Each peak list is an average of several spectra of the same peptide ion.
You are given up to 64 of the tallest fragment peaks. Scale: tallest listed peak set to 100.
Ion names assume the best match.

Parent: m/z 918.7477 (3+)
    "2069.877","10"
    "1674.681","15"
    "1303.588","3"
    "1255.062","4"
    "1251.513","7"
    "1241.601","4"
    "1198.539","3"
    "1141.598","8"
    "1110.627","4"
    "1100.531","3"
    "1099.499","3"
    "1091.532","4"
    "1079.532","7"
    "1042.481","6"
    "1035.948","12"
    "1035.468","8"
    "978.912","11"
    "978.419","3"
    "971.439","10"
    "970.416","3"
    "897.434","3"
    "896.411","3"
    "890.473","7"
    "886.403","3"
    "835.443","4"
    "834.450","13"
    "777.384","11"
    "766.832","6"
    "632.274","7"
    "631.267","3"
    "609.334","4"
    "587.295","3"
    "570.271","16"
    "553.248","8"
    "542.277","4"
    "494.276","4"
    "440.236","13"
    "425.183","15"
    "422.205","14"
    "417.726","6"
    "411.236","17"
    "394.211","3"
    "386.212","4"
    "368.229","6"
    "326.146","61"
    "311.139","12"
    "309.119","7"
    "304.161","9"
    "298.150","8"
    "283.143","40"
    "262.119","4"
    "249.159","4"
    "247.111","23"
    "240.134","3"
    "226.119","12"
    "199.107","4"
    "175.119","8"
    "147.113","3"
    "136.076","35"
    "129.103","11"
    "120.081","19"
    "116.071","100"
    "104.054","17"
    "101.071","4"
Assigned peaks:
  101.071 imm Q
  104.054 imm M
  116.071 y_1
  120.081 imm F
  136.076 imm Y
  226.119 internal PQ
  247.111 y_2
  262.119 internal FN
  283.143 a_2
  311.139 b_2
  326.146 internal PNN
  425.183 b_3
  570.271 internal PNNLM
  886.403 b_8
  970.416 b_19-NH3++
  978.912 b_19++
  1035.468 b_20++
  1674.681 b_16
  2069.877 b_20
Best match: YFNPVGAHPSGDMGEDPQGIPNNLMP - fairly high
Modified residues: none
Calculated mass: 2753.2214 Da
Source protein: UDP-glucose 4-epimerase (galE, P09147)
Residues: 177-202
Protein's organism: Escherichia coli

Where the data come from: The sample is from Escherichia coli. The fragmentation method was HCD.